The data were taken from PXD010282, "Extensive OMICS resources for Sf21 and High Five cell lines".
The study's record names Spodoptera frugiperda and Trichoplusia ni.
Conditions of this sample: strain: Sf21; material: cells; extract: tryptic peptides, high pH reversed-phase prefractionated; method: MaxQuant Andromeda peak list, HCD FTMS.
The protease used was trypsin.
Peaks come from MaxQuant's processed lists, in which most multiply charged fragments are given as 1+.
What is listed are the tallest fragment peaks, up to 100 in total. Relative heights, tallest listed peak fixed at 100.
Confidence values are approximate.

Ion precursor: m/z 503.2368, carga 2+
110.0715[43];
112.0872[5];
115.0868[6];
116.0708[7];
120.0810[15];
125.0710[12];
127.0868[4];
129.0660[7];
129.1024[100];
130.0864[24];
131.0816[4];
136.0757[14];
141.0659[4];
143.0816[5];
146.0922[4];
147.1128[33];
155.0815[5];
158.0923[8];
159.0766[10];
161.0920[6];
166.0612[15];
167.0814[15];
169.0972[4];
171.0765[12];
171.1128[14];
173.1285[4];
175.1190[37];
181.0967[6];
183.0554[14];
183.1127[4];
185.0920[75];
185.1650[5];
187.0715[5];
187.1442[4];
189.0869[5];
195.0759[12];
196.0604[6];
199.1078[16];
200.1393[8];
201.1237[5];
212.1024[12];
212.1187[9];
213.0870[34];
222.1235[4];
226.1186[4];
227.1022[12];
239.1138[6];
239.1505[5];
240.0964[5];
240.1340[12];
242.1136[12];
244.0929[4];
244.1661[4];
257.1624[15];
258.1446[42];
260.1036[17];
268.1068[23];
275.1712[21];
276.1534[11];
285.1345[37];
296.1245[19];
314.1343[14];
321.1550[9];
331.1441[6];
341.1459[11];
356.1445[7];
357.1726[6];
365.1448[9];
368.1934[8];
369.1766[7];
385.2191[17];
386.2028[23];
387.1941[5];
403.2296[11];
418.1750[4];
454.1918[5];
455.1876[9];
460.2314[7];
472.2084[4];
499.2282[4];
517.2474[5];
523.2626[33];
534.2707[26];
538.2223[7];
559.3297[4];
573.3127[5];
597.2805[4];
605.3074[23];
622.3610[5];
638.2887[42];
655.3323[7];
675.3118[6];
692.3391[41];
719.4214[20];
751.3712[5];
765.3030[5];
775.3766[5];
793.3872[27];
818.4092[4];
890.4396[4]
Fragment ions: 147.1128 [y(1)], 275.1712 [y(2)], 403.2296 [y(3)], 534.2707 [y(4)], 605.3074 [y(5)], 692.3391 [y(6)], 793.3872 [y(7)], 890.4396 [y(8)], 213.0870 [b(2)], 314.1343 [b(3)], 472.2084 [b(5)], 129.1024 [y(1)-H2O], 130.0864 [y(1)-NH3], 257.1624 [y(2)-H2O], 258.1446 [y(2)-NH3], 385.2191 [y(3)-H2O], 386.2028 [y(3)-NH3], 517.2474 [y(4)-NH3], 675.3118 [y(6)-NH3], 775.3766 [y(7)-H2O], 195.0759 [b(2)-H2O], 296.1245 [b(3)-H2O], 454.1918 [b(5)-H2O], 185.0920 [a(2)], 331.1441 [int. AMQ], 418.1750 [int. SAMQ]
Peptide candidates:
#1 DPTSAMQQK - 0.99
Modified residues: none
Molecular formula: C40H68N12O16S
Calculated monoisotopic mass: 1004.4597 Da
Precursor error: -0.6 ppm
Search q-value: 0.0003
Neutral mass: 1004.459 Da
Residues the ladder does not order: none